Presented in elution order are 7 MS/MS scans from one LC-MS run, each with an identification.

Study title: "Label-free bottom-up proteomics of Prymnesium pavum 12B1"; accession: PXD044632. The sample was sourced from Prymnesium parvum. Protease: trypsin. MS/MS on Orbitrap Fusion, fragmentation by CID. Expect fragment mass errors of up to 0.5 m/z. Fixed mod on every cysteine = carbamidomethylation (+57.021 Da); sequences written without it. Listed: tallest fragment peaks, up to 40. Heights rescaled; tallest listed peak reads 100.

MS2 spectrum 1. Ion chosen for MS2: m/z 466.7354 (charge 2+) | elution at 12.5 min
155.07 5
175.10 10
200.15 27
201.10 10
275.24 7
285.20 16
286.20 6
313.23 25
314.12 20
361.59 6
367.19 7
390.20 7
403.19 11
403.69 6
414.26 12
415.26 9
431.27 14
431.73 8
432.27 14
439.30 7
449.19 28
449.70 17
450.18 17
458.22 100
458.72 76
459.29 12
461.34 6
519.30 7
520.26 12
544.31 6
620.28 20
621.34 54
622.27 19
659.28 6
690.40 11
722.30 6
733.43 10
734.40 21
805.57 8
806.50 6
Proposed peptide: GAALTEDQK - 99%
Fragment assignments: 200.15: b3, 275.24: y2, 285.20: a4, 313.23: b4, 367.19: y6++, 390.20: y3, 414.26: b5, 458.22: p-H2O++, 458.72: p-NH3++, 519.30: y4, 620.28: y5, 733.43: y6

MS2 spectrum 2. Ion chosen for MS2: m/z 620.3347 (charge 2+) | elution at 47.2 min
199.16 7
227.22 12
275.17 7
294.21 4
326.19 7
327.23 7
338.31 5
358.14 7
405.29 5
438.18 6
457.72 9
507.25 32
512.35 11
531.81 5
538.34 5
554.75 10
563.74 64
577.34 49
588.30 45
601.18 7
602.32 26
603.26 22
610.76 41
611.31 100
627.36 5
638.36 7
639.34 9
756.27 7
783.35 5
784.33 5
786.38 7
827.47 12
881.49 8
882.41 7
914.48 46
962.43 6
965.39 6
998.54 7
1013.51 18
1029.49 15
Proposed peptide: LLVSAEDHSLR - 99%
Fragment assignments: 199.16: a2, 227.22: b2, 326.19: b3, 405.29: y7-H2O++, 457.72: y8++, 507.25: y9++, 512.35: y4, 554.75: y10-H2O++, 563.74: y10++, 611.31: p-H2O++, 627.36: y5, 756.27: y6, 827.47: y7, 914.48: y8, 1013.51: y9

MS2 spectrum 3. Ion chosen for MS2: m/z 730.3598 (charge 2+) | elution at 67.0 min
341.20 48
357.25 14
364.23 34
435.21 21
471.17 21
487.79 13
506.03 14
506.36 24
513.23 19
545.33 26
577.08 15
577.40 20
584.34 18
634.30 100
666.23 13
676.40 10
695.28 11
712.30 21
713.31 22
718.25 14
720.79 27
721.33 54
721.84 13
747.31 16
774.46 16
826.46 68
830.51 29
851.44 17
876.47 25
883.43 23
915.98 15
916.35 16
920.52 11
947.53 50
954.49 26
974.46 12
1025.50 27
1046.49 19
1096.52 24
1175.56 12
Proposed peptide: AAAAEVAELGAAAGCK - 99%
Fragment assignments: 364.23: y3, 435.21: y4, 506.36: y5, 513.23: b6, 577.40: y6, 584.34: b7, 634.30: y7, 695.28: b8-H2O or y15++, 713.31: b8, 721.33: p-H2O++, 747.31: y8, 826.46: b9, 876.47: y9, 883.43: b10, 947.53: y10, 954.49: b11, 1025.50: b12, 1046.49: y11, 1096.52: b13, 1175.56: y12

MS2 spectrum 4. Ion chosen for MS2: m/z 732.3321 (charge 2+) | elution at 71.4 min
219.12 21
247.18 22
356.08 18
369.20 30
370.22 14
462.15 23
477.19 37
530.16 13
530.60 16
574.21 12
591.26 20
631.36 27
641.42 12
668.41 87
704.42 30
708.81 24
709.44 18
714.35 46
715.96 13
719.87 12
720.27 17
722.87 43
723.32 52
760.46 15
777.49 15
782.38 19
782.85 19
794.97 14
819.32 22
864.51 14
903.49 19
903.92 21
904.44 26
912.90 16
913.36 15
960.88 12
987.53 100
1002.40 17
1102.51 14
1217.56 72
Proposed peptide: FVDDPADLEAESR - 99%
Fragment assignments: 219.12: a2, 247.18: b2, 462.15: y4, 477.19: b4, 574.21: b5, 591.26: y5, 704.42: y6, 723.32: p-H2O++, 760.46: b7, 819.32: y7, 987.53: y9, 1002.40: b9, 1102.51: y10, 1217.56: y11

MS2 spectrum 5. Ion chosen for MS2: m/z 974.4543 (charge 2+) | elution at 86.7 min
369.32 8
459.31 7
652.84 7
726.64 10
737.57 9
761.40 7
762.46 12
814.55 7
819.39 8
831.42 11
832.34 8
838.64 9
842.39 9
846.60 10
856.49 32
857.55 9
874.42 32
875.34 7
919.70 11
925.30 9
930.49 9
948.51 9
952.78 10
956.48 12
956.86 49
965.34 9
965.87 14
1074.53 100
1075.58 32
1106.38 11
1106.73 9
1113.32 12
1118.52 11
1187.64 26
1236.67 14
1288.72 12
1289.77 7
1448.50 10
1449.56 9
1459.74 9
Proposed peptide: EAWLCTLPSQDVGNTEK - 90%
Fragment assignments: 369.32: b3-H2O, 761.40: b6, 762.46: y7, 856.49: b7-H2O, 857.55: b7-H2O iso1, 874.42: b7, 875.34: b7 iso1, 965.34: p-H2O++, 1074.53: y10, 1075.58: y10 iso1, 1187.64: y11, 1288.72: y12, 1289.77: y12 iso1

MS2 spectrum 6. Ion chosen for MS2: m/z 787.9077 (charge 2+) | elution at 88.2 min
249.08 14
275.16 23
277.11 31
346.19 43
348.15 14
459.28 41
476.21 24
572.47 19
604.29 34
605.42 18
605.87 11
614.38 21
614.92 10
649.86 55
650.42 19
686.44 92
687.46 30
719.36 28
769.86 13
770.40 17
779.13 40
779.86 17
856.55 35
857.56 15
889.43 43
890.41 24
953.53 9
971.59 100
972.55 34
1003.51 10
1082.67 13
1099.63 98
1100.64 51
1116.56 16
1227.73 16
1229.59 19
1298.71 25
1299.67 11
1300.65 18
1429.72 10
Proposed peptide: FEAQQDAVNLLAGAK - 99%
Fragment assignments: 249.08: a2, 275.16: y3, 277.11: b2, 346.19: y4, 348.15: b3, 459.28: y5, 476.21: b4, 572.47: y6, 604.29: b5, 614.38: y12++, 649.86: y13++, 686.44: y7, 687.46: y7 iso1, 719.36: b6, 779.13: p-H2O++, 779.86: p-NH3++, 856.55: y9, 857.56: y9 iso1, 889.43: b8, 890.41: b8 iso1, 953.53: y10-H2O, 971.59: y10, 972.55: y10 iso1, 1003.51: b9, 1082.67: y11-NH3, 1099.63: y11, 1100.64: y11 iso1, 1116.56: b10, 1227.73: y12, 1229.59: b11, 1298.71: y13, 1299.67: y13 iso1, 1300.65: b12

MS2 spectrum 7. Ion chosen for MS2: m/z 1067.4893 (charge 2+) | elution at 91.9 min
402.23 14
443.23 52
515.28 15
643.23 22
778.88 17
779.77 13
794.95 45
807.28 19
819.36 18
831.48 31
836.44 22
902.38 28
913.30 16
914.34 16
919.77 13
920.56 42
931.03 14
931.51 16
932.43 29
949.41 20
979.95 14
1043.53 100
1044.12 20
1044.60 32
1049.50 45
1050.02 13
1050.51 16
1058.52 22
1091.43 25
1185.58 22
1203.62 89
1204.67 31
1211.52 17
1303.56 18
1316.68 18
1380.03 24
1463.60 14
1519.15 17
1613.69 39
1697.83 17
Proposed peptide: AADGGGQNFICPDGMGALVQR - 90%
Fragment assignments: 402.23: y3, 515.28: y4, 643.23: a8 or y6, 831.48: y8, 914.34: b10-NH3, 931.51: b10, 1043.53: y10, 1058.52: p-H2O++, 1091.43: b11, 1185.58: y11-H2O, 1203.62: y11, 1204.67: y11 iso1, 1303.56: b13, 1316.68: y12, 1463.60: y13 or a15